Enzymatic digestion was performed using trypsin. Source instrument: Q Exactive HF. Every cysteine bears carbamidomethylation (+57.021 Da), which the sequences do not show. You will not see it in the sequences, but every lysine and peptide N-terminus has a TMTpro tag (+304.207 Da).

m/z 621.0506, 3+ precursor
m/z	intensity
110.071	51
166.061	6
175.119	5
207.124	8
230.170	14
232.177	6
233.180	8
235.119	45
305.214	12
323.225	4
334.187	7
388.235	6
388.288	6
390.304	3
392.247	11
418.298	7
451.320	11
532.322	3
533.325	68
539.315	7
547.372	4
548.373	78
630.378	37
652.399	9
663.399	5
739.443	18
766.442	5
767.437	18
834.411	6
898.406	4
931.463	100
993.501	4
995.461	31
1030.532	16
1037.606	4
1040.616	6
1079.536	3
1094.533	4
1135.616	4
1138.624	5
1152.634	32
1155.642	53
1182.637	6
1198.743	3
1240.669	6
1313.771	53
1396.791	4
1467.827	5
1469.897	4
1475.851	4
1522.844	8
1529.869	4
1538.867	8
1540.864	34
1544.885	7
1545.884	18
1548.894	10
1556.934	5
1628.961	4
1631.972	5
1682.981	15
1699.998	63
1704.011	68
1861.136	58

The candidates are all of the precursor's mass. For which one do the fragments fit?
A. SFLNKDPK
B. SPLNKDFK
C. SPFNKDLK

The peptide is SFLNKDPK (A). Matched b and y ions per candidate: 10 for A, 4 for B and 3 for C.

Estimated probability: 99%
Identified fragments: 548.373 y2, 1861.136 precursor, 1313.771 b6, 305.214 whole tag, 451.320 y1, 392.247 b1, 652.399 b3, 539.315 b2, 766.442 b4, 663.399 y3, 1469.897 y7, 1198.743 b5
Further peaks fit a co-eluting peptide: IDPHVPNEM(+15.99)LYGR, charge 3, m/z 620.99; its peaks: 175.119 y1, 533.325 b2, 630.378 b3, 767.437 b4, 898.406 y7, 995.461 y8, 1094.533 y9